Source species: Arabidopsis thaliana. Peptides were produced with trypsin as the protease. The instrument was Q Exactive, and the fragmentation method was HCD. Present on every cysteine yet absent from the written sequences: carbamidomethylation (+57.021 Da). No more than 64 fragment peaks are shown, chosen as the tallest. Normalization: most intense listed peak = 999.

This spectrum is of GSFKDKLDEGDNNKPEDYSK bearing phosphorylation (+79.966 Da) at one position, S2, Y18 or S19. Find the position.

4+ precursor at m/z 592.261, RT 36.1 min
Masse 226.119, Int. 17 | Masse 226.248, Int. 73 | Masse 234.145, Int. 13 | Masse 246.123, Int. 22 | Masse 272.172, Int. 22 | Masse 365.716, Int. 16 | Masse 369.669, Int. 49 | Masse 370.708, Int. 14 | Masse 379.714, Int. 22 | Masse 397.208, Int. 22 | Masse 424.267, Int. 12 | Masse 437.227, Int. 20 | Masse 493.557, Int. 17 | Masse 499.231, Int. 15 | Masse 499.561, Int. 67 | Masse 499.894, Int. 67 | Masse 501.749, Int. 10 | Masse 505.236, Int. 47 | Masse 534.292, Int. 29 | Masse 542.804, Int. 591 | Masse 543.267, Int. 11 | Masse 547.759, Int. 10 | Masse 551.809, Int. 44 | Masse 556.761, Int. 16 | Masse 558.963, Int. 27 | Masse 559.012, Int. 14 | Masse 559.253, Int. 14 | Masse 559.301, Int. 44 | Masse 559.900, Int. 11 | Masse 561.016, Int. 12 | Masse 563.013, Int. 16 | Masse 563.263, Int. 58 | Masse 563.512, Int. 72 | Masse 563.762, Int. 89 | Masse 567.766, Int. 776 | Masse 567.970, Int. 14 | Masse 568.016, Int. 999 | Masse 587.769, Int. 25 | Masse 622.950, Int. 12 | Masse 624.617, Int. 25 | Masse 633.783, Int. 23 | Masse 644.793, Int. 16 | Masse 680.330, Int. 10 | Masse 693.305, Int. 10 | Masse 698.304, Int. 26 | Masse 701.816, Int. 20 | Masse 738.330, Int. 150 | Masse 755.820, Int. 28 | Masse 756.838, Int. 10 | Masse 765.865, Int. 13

Modification at S2 explains y6²⁺ at 369.669, y6 at 738.330 and y13²⁺ at 755.820; modification at Y18 does not. The fragment evidence, y6²⁺ at 369.669, y6 at 738.330 and y13²⁺ at 755.820, agrees with S2 but not with S19. Answer: S2 (GS[Phospho]FKDKLDEGDNNKPEDYSK).

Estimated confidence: near certain
Explained peaks: 568.016 parent-H3PO4⁴⁺ isotope | 567.766 parent-H3PO4⁴⁺ | 738.330 y6 | 369.669 y6²⁺ | 755.820 y13²⁺ | 698.304 y12²⁺ | 633.783 y11²⁺ | 379.714 b7-H3PO4²⁺ | 397.208 y3 | 437.227 b8-H3PO4²⁺ | 701.816 b13-H3PO4²⁺ | 644.793 b12-H3PO4²⁺ | 234.145 y2 | 765.865 b14-H3PO4²⁺ | 622.950 y16³⁺ | 501.749 b9-H3PO4²⁺ | 547.759 y9²⁺